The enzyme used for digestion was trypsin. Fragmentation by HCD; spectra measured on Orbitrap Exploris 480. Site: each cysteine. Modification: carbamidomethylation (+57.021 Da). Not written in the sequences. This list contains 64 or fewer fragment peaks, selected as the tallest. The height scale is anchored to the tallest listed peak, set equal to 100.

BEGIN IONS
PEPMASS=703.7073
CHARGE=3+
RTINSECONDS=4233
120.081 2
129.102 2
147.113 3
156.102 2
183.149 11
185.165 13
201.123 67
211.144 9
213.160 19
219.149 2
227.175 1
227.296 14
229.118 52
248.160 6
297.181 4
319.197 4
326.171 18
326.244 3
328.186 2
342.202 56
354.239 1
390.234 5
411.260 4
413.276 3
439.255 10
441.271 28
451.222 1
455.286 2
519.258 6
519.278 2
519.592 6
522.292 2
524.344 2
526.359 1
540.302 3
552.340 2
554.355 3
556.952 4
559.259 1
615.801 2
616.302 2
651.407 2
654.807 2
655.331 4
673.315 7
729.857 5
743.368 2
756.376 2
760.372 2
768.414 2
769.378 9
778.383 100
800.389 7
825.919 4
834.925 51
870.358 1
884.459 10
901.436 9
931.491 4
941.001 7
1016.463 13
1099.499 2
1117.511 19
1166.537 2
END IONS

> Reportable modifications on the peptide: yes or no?
The answer is no.

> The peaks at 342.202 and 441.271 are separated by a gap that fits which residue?
The separation is 99.069, consistent with valine (V) at residue mass 99.068.

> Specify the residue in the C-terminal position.
Lysine, i.e. K.

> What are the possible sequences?
DILVLPLDLTDTGSHEAATK
Match confidence: 99%
Could also be: none

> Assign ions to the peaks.
147.113 -> y1; 248.160 -> y2; 319.197 -> y3; 390.234 -> y4; 519.278 -> y5; 743.368 -> y7; 800.389 -> y8; 901.436 -> y9; 451.222 -> y9^2; 1016.463 -> y10; 1117.511 -> y11; 559.259 -> y11^2; 615.801 -> y12^2; 673.315 -> y13^2; 729.857 -> y14^2; 778.383 -> y15^2; 834.925 -> y16^2; 884.459 -> y17^2; 941.001 -> y18^2; 229.118 -> b2; 342.202 -> b3; 441.271 -> b4; 554.355 -> b5; 651.407 -> b6; 129.102 -> y1-H2O; 1099.499 -> y11-H2O; 769.378 -> y15-H2O^2; 825.919 -> y16-H2O^2; 201.123 -> a2; 413.276 -> a4; 526.359 -> a5; 183.149 -> LP-CO internal; 185.165 -> LV-CO internal; 211.144 -> LP internal; 213.160 -> LV internal; 227.175 -> IL internal; 326.171 -> PLD internal; 326.244 -> ILV internal; 439.255 -> LPLD internal; 540.302 -> PLDLT internal; 655.331 -> PLDLTD internal; 616.302 -> y12^2 isotope